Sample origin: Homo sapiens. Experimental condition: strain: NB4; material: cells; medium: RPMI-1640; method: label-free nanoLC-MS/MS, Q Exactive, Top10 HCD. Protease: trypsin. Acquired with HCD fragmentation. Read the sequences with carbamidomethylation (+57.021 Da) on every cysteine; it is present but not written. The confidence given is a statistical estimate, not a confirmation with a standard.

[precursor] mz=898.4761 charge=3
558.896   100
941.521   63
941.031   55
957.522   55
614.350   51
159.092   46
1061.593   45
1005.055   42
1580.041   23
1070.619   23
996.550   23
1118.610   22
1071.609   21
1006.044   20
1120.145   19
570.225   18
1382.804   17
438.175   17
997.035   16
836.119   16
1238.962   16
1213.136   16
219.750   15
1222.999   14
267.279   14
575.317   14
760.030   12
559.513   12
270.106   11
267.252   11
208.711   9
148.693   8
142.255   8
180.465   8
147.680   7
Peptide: [Acetyl]-QTWNLQGQALEQAIISQKPQLEK, probability 0.90
Modifications: acetylation on the N-terminus
Elemental formula: C119H193N33O38
Theoretical neutral mass: 2692.4184 Da
Precursor error: -4.4 ppm
Cleavages seen: 8 of 22
Protein match: Tyrosine-protein kinase SYK (SYK, P43405)
Taxon: Homo sapiens
Measured neutral mass: 2692.406 Da
Matched peaks: Imm-W (159.092) | y5 (614.350) | y17^2+ (941.031) | y8 (957.522) | y18-17^2+ (996.550) | y18^2+ (1005.055) | y19^2+ (1061.593) | y9 (1070.619) | y20^2+ (1118.610) | y12 (1382.804)